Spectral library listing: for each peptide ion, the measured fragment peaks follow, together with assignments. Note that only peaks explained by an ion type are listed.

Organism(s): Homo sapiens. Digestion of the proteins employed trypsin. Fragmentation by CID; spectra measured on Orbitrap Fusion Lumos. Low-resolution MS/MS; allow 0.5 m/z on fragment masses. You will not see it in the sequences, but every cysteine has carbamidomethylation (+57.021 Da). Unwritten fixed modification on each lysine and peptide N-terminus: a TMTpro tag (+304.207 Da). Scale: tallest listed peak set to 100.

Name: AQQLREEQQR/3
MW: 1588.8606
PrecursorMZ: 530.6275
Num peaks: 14
175.15 18 y1
376.25 27 b1
431.30 52 y3
451.39 28 b5(2+)
504.26 25 b2
515.78 35 b6(2+)
524.61 31 prec-18(3+)
560.30 25 y4
580.26 78 b7(2+)
632.38 48 b3
644.47 63 b8(2+)
689.36 40 y5
708.39 100 b9(2+)
828.38 27 y6-17
Chance of being right: 99%

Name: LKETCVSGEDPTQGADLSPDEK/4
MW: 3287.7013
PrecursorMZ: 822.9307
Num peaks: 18
396.84 42 y4(2+)
451.38 10 y1
580.46 9 y2
695.41 12 y3
713.99 10 b7(2+)
742.65 9 b8(2+)
792.47 100 y4
793.33 18 y4 M+1
807.01 24 b9(2+)
833.56 11 b2-17
864.34 48 b10(2+)
879.49 38 y5
880.48 11 y5 M+1
963.51 18 b12(2+)
1055.97 9 b14(2+)
1149.09 9 b16(2+)
1205.64 13 b17(2+)
1249.14 67 b18(2+)
Chance of being right: 99%

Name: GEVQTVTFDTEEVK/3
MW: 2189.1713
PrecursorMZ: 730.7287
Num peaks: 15
451.33 100 y1
550.40 44 y2
551.37 8 y2 M+1
679.48 24 y3
680.49 4 y3 M+1
691.91 9 b10(2+)
747.36 12 b11-18(2+)
756.78 11 b11(2+)
820.90 26 b12(2+)
870.38 74 b13(2+)
918.49 40 b6
919.49 15 b6 M+1
1019.64 5 b7
1166.62 7 b8
1167.60 5 b8 M+1
Chance of being right: 99%

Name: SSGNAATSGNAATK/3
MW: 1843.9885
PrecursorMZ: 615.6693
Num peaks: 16
451.36 100 y1
452.36 11 y1 M+1
552.33 84 y2
602.84 25 b11-18(2+)
609.78 72 prec-18(3+)
623.48 61 y3
624.43 10 y3 M+1
647.31 90 b12(2+)
694.41 9 y4
697.89 80 b13(2+)
721.37 10 b5
792.40 43 b6
793.40 9 b6 M+1
893.43 23 b7
894.43 12 b7 M+1
980.43 8 b8
Chance of being right: 99%

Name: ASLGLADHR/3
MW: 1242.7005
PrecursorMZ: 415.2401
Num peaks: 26
156.62 8 y2(2+)
175.11 7 y1
249.66 21 y4(2+)
306.15 25 y5(2+)
312.19 47 y2
317.25 18 b4(2+)
334.67 58 y6(2+)
373.78 14 b5(2+)
391.34 9 y7(2+)
427.24 30 y3
445.29 11 b2-18
463.33 33 b2
480.25 7 y4-18
498.22 65 y4
499.20 13 y4 M+1
535.31 7 b8(2+)
558.34 6 b3-18
576.36 25 b3
577.32 5 b3 M+1
611.30 9 y5
633.36 100 b4
634.35 18 b4 M+1
668.37 32 y6
669.33 11 y6 M+1
746.45 12 b5
932.60 7 b7
Chance of being right: 99%